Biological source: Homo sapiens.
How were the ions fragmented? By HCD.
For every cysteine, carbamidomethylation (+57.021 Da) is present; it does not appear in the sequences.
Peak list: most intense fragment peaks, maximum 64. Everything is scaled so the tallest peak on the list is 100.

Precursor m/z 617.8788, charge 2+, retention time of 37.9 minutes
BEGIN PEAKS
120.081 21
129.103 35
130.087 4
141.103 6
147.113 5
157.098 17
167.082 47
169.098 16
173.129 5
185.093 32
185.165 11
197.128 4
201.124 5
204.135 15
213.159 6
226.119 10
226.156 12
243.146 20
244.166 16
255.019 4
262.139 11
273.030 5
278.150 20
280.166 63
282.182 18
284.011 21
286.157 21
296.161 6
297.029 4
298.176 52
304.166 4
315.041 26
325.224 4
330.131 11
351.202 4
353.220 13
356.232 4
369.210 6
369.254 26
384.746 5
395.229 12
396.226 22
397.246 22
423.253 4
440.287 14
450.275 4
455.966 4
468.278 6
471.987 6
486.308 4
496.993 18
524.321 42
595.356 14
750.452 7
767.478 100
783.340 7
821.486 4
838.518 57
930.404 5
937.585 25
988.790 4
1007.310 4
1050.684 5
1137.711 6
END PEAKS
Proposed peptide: PSLVAPALNKPK (99%)
Molecular formula: C57H99N15O15
Calculated mass: 1233.7445 Da
Error: -1.2 ppm
Bond coverage: 8 of 11
Source protein: Microtubule-associated protein RP/EB family member 1 (MAPRE1, Q15691)
Protein positions: 139-150
Species: Homo sapiens
Order not fixed by the main ion series: P6-L8, N9-K10
Annotated peaks: 129.103 -> y1-H2O, 130.087 -> y1-NH3, 141.103 -> AP-CO internal, 147.113 -> y1, 157.098 -> a2, 167.082 -> b2-H2O, 169.098 -> AP internal, 173.129 -> SL-CO internal, 185.093 -> b2, 185.165 -> LV-CO internal, 201.124 -> SL internal, 213.159 -> LV internal, 226.156 -> y2-H2O, 243.146 -> NK internal, 244.166 -> y2, 280.166 -> b3-H2O, 282.182 -> PAL internal, 298.176 -> b3, 353.220 -> APAL internal, 356.232 -> LNK internal, 369.254 -> a4, 396.226 -> PALN internal, 397.246 -> b4, 440.287 -> a5, 450.275 -> b5-H2O, 468.278 -> b5, 486.308 -> y4, 524.321 -> PALNK internal, 750.452 -> y7-NH3, 767.478 -> y7, 821.486 -> y8-NH3, 838.518 -> y8, 937.585 -> y9, 1137.711 -> y11